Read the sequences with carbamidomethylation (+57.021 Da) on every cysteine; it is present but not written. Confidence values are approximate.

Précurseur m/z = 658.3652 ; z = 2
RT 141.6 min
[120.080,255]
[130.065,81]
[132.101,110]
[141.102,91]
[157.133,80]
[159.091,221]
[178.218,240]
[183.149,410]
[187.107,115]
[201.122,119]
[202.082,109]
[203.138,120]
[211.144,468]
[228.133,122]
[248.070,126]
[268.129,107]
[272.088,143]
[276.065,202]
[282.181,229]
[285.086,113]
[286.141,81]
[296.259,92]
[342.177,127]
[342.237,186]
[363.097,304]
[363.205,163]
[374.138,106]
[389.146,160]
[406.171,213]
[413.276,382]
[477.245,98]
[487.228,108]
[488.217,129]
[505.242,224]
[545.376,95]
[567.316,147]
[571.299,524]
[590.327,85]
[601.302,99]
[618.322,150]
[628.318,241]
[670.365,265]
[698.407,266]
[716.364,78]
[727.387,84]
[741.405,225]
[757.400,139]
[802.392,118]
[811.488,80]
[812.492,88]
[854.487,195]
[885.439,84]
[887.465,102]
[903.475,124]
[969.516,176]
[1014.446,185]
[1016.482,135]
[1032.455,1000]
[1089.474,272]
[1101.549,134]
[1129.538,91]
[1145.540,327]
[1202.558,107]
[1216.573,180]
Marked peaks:
y4	413.276
y7	698.407
F immonium	120.080
PLA internal	282.181
b5	505.242
b4	406.171
b4-NH3	389.146
b6	618.322
PSTPLA internal	567.316
b5-NH3	488.217
y2	203.138
y1	132.101
b2	202.082
b5-H2O	487.228
PST-H2O internal	268.129
b6-NH3	601.302
a5	477.245
a6	590.327
b9-H2O	885.439
PST internal	286.141
y8	811.488
Hits:
1) NSFGVIPSTPLAI (99%)
Mods: none
Molecular formula: C61H98N14O18
Theoretical neutral mass: 1314.7184 Da
Precursor error: -1.9 ppm
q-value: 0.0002
Source protein: AP-2 complex subunit beta (AP2B1, P63010)
Location: 760-772
Protein's organism: Homo sapiens

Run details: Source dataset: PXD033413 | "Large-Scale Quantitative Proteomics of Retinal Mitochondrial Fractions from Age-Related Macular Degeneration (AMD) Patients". This one is from Homo sapiens. The sample: material: retinal pigment epithelium, organelle-enriched fraction; clinical group: early AMD (Minnesota Grading System stage 2). Protein digestion was performed with trypsin. Acquisition was done on Orbitrap Fusion Lumos.